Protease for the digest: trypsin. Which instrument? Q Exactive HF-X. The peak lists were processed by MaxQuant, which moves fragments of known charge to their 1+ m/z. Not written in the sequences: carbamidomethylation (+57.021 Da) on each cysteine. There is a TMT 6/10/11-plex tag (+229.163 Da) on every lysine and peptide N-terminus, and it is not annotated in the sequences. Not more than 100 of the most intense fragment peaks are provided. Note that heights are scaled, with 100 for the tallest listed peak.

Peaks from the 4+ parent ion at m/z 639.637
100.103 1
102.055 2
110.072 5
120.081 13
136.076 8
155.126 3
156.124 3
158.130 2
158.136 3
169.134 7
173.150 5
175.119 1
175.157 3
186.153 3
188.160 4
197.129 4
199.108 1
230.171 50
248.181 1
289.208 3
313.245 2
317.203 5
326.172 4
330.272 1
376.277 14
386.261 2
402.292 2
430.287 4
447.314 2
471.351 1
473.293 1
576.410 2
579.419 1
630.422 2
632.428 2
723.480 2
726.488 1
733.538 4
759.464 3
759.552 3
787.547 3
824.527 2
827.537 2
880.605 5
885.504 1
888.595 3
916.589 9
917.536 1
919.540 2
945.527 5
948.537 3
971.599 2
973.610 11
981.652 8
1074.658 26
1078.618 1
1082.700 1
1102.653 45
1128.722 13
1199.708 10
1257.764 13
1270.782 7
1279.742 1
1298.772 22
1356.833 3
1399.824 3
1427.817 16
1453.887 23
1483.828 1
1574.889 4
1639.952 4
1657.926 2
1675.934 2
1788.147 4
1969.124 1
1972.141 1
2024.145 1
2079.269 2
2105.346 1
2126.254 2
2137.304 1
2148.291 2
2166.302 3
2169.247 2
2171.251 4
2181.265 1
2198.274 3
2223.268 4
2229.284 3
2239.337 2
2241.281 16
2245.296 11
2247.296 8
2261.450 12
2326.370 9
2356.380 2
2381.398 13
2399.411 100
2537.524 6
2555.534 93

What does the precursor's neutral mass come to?
Taking the proton mass 1.00728 off the m/z and then multiplying by 4 gives 2554.519 Da.

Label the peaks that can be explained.
376.277 is y1; 733.538 is y2; 880.605 is y3; 981.652 is y4; 1128.722 is y5; 1257.764 is y6; 1356.833 is y7; 1453.887 is y8; 1639.952 is y10; 2126.254 is y12; 2239.337 is y13; 317.203 is b1; 430.287 is b2; 787.547 is b3; 916.589 is b4; 973.610 is b5; 1102.653 is b6; 1199.708 is b7; 1298.772 is b8; 1427.817 is b9; 1574.889 is b10; 1675.934 is b11; 1657.926 is b11-H2O; 289.208 is a1; 402.292 is a2; 759.552 is a3; 888.595 is a4; 1074.658 is a6; 1270.782 is a8; 1399.824 is a9; 2555.534 is precursor; 326.172 is internal EPV; 102.055 is imm(E); 120.081 is imm(F); 230.171 is cleaved tag

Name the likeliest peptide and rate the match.
SLKEGEPVEFTFKK
Estimated confidence: 0.99
Competing matches: n/a

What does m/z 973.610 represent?
mz=973.610; ion=b5; description=the first 5 residues (SLKEG), charge 1+

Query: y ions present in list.
y1, y2, y3, y4, y5, y6, y7, y8, y10, y12 and y13.